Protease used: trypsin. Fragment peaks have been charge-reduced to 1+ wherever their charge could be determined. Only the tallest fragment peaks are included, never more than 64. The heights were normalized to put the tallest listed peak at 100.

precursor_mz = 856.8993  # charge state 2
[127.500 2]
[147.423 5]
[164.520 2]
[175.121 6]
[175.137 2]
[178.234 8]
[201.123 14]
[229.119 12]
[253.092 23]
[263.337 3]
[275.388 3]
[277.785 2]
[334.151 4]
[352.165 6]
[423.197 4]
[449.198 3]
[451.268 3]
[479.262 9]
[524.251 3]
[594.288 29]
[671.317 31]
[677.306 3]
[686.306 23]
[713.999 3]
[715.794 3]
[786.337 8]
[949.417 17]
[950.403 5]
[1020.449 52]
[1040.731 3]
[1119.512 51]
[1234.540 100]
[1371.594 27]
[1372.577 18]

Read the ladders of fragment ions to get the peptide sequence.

For the precursor at m/z 856.8993 in charge state 2+, the neutral mass is 1711.784 Da.

Reading from the C-terminal end, the y series starts at water plus a proton (19.018):
y1 175.121: +156.103 = R
y? 524.251: +349.130 = a gap, perhaps W + Y
y? 671.317: +147.066 = F
y? 786.337: +115.020 = D
y? 949.417: +163.080 = Y
y? 1020.449: +71.032 = A
y? 1119.512: +99.063 = V
y? 1234.540: +115.028 = D
y? 1371.594: +137.054 = H
Final y -> MH+: 341.20 = a stretch that the mass alone does not identify

The b ions, taken from the N-terminus, build up from a proton (1.007):
b2 229.119: +228.112 = a gap, perhaps D + L/I, or E + V, or M + P
b4 479.262: +250.143 = a gap, perhaps H + L/I
b5 594.288: +115.026 = D

The complement of y 1371.594 lies 113.09 from b 229.119: L/I

From these steps alone: [228.112]LHDVAYDF[349.130]R. Each L may be isoleucine.

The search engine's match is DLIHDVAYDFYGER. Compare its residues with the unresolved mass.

DL weighs 228.111, for the gap of 228.112.
YGE weighs 349.127, for the gap of 349.130.
Total: 1711.784 Da calculated, 1711.784 Da from the precursor.

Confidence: very strong
Fragment matches: 1234.54 y10 | 1020.45 y8 | 1119.51 y9 | 671.32 y5 | 594.29 b5 | 1371.59 y11 | 253.09 internal-HD | 686.31 y11^2+ | 949.42 y7 | 201.12 a2 | 229.12 b2 | 479.26 b4 | 786.34 y6 | 175.12 y1 | 352.17 internal-HDV | 423.20 internal-HDVA | 677.31 y11-H2O^2+ | 524.25 y4 | 451.27 a4